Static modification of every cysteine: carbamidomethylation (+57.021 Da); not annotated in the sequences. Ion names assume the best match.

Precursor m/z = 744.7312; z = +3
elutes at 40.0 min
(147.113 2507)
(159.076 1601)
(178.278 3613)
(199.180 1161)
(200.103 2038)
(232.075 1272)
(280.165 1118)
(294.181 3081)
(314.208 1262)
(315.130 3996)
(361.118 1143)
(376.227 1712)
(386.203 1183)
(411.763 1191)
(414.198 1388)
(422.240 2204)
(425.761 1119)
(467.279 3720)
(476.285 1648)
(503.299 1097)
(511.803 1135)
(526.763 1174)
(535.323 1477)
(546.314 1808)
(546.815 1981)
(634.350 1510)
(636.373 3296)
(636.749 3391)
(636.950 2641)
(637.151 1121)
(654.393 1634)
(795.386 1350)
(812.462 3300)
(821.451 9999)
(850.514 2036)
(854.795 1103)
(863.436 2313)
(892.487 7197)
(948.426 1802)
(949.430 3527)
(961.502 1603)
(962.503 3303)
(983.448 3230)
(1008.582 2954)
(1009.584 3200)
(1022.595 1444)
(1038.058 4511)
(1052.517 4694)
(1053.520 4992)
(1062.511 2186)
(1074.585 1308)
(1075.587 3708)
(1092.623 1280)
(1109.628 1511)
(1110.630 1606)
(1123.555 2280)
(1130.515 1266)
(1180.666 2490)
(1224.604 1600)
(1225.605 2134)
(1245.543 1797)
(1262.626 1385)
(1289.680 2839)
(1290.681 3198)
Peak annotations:
| m/z | ion |
|---|---|
| 147.113 | y1 |
| 159.076 | b2 |
| 294.181 | y2 |
| 422.240 | y3 |
| 526.763 | y9++ |
| 535.323 | y4 |
| 546.314 | b11-H2O++ |
| 546.815 | b11-H2O++ iso1 |
| 636.373 | y5 |
| 654.393 | internal-PSIRLS |
| 812.462 | b8 |
| 821.451 | y7 |
| 892.487 | y8 |
| 1008.582 | b10 |
| 1009.584 | b10 iso1 |
| 1052.517 | y9 |
| 1053.520 | y9 iso1 |
| 1109.628 | b11 |
| 1110.630 | b11 iso1 |
| 1123.555 | y10 |
| 1180.666 | b12 |
| 1224.604 | y11 |
| 1225.605 | y11 iso1 |
Call: SAPSIRLSPVTACAGQTLQFK
ID confidence: 99%
Calculated monoisotopic mass: 2231.1732 Da
Error: -0.7 ppm
Backbone bonds with an ion: 12 of 20
Protein: NHL repeat-containing protein 2 (NHLRC2, Q8NBF2)
Location: 597-617
Stretches of unproven order: S1-A2, P3-S8, P9-V10, G15-Q16
Probably mixed in: AQDVLVQEMEVVK/2 at m/z 744.39, with b2 200.103, b3 315.130, b4 414.198, y8 961.502, y9 1074.585

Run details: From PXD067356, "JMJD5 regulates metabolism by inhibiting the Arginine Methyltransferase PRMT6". The study covers Homo sapiens and Mus musculus. Sample details: genotype: JMJD5 wild type. Protein digestion was performed with trypsin. The instrument was Orbitrap Fusion Lumos, and the fragmentation method was HCD.